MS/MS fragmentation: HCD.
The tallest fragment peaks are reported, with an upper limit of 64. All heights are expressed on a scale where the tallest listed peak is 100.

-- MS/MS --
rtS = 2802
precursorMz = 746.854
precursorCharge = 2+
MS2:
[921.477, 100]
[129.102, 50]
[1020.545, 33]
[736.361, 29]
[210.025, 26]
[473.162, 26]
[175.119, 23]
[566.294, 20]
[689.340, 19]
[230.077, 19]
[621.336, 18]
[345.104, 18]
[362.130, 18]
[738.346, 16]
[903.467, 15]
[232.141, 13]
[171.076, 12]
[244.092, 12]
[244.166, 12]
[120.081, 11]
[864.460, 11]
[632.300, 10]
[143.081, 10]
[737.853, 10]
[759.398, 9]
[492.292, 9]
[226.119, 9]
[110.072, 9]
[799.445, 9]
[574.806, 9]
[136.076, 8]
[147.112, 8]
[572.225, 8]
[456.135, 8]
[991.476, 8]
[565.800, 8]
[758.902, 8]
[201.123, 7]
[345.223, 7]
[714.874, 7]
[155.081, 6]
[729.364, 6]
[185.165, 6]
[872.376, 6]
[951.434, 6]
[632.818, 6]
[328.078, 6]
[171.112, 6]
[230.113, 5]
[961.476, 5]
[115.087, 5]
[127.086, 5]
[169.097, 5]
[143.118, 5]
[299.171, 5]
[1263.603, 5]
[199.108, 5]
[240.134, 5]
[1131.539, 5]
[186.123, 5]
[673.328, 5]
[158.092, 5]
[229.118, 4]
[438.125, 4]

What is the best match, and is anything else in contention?
DNDQVGKDEFLGR
Estimated confidence: 99%

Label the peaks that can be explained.
imm(F) (120.081), int. LG-CO (143.118), y1-NH3 (158.092), int. LG (171.112), y1 (175.119), int. GK (186.123), b2 (230.077), y2 (232.141), int. DQ (244.092), b3-NH3 (328.078), b3 (345.104), y3 (345.223), b4-NH3 (456.135), b4 (473.162), y4 (492.292), y10-H2O++ (565.800), y10-NH3++ (566.294), b5 (572.225), y10++ (574.806), y5 (621.336), y12++ (689.340), y6 (736.361), parent-H2O++ (737.853), parent-NH3++ (738.346), y7 (864.460), b8 (872.376), y8-H2O (903.467), y8 (921.477), y9 (1020.545)

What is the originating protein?
Myoferlin (MYOF, Q9NZM1), residues 1217 to 1229.